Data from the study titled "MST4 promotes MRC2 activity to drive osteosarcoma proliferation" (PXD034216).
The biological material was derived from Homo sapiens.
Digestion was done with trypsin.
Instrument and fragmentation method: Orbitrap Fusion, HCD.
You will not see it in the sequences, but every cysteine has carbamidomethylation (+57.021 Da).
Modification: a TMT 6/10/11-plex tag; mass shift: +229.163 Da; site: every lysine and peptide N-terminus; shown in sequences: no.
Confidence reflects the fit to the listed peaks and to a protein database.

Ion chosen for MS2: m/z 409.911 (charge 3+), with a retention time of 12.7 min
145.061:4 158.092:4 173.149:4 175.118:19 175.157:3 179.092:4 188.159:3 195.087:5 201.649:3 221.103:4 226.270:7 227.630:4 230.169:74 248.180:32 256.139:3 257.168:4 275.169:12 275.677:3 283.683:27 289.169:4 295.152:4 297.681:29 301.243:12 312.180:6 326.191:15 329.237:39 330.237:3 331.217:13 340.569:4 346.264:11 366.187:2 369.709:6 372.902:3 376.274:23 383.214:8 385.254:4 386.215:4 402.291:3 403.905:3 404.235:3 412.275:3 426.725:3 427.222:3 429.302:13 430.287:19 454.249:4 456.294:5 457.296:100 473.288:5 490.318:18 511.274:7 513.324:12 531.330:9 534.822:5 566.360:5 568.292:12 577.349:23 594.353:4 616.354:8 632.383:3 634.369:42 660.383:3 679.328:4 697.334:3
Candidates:
  VQHGSNK, probability 99%
Formula: C47[13C]8H92N14[15N]2O15
Theoretical neutral mass: 1226.7137 Da
Bonds covered: 6 of 6
From protein: Large ribosomal subunit protein uL23m (MRPL23, Q16540)
Residues: 72-78
Taxon: Homo sapiens
Observed mass: 1226.711 Da
Annotation: y1 +K = 376.27; y2 +N = 490.32; y3 +S = 577.35; y4 +G = 634.37; y5++ +H = 386.22; b1 +V = 329.24; b2 +Q = 457.30; b3 +H = 594.35; b3++ = 297.68; b4++ +G = 326.19; b5++ +S = 369.71; b6++ +N = 426.73; y2-NH3 = 473.29; y4-H2O = 616.35; b3-NH3++ = 289.17; a1 = 301.24; a2 = 429.30; a3 = 566.36; precursor-H2O+++ = 403.91; precursor-NH3+++ = 404.24; internal GS = 145.06; internal HG = 195.09; tag ion = 230.17